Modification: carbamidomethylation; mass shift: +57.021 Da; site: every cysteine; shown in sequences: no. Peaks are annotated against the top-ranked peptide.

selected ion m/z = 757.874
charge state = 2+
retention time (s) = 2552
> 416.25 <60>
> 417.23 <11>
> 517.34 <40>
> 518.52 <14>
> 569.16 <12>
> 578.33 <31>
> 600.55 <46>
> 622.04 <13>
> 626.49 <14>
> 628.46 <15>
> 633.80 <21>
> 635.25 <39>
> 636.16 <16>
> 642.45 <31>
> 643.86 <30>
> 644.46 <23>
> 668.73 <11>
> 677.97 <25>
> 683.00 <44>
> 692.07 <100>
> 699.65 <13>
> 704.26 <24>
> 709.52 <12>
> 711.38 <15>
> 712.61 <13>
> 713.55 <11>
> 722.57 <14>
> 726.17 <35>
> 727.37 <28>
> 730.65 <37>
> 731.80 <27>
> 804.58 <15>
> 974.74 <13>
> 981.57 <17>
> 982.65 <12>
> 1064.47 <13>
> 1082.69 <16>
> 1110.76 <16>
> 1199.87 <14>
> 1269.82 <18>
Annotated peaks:
* 804.58 = y7
* 974.74 = y9
* 1199.87 = y11
* 600.55 = y11²⁺
* 643.86 = y12²⁺
* 711.38 = b7
* 1269.82 = b12
* 692.07 = b13²⁺
* 699.65 = y13-H2O²⁺
Candidate peptides:
1) VESPQGLRDDTALN (99%)
Chemical formula: C62H103N19O25
Calculated monoisotopic mass: 1513.7372 Da
Backbone bonds with an ion: 6 of 13
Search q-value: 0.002
Neutral mass: 1513.733 Da
Residues whose order the peaks leave open: V1-E2, P4-Q5, G6-L7, R8-A12

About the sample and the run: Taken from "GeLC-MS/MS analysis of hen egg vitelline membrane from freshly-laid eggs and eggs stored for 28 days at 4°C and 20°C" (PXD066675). The origin of the sample is Gallus gallus. The study asks how the proteome of the hen egg vitelline membrane changes during 28 days of egg storage at 4 °C and at 20 °C. Membranes from freshly laid eggs and from stored eggs were pooled (six pools of four eggs per condition) and analysed by label-free GeLC-MS/MS in technical triplicate. Sample conditions: strain: Lohmann Tradition laying hens; material: egg vitelline membrane; time: 28 days storage; treatment: storage at 20 °C. Protease for the digest: trypsin. The mass spectrometer used for acquisition was LTQ Orbitrap Velos. Fragment tolerance: 0.5 m/z.